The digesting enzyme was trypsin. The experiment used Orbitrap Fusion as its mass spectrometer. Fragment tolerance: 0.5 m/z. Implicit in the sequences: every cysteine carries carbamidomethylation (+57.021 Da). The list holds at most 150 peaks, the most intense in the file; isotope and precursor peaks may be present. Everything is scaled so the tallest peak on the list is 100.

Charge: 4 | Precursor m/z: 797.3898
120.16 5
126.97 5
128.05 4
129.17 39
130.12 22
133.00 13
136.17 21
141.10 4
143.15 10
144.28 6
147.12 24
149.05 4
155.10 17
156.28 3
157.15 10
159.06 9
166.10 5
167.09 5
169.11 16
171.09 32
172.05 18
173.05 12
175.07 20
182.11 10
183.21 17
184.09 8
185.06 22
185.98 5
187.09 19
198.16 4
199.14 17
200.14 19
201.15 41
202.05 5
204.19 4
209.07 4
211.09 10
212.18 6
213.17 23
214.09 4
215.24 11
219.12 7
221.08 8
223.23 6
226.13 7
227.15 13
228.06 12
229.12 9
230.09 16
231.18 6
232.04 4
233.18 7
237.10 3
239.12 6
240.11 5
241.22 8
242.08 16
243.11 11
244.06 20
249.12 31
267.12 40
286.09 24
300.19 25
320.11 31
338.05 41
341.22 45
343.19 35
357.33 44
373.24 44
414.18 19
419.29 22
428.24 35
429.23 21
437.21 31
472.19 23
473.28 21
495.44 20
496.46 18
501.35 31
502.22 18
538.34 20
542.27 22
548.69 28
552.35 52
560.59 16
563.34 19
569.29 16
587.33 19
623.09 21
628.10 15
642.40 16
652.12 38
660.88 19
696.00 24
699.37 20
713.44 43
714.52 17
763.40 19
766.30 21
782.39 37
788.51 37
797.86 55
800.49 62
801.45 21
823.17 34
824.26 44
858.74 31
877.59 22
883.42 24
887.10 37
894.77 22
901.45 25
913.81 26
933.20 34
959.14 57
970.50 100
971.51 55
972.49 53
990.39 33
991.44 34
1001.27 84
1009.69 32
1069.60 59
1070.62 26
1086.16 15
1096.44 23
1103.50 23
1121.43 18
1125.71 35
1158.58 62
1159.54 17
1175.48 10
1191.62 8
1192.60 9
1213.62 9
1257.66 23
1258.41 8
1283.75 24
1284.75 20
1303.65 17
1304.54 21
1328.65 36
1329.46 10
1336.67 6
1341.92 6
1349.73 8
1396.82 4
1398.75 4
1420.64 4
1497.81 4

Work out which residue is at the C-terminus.
K (lysine).

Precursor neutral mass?
The m/z less the proton mass (1.00728), all multiplied by 4, is 3185.530 Da.

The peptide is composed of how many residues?
The peptide is 29 residues long.

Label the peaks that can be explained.
147.12 -> y1, 373.24 -> y3, 187.09 -> y3²⁺, 501.35 -> y4, 713.44 -> y6, 357.33 -> y6²⁺, 800.49 -> y7, 970.50 -> y9, 1069.60 -> y10, 1283.75 -> y12, 642.40 -> y12²⁺, 1396.82 -> y13, 763.40 -> y15²⁺, 877.59 -> y17²⁺, 200.14 -> b2, 1191.62 -> b10, 660.88 -> b11²⁺, 129.17 -> y1-H2O, 182.11 -> b2-H2O, 1103.50 -> b9-NH3, 887.10 -> b16-H2O²⁺, 1398.75 -> b26-H2O²⁺, 120.16 -> immonium F, 714.52 -> y6 13C, 801.45 -> y7 13C, 971.51 -> y9 13C, 1070.62 -> y10 13C, 1284.75 -> y12 13C

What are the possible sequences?
QACDFRDNLAELNDAGLDVVGISPDKPEK (confidence 0.99)

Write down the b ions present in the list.
b2, b10 and b11.

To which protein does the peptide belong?
thioredoxin-dependent peroxiredoxin (MSMEG_4753, A0R1H3), residues 52 to 80.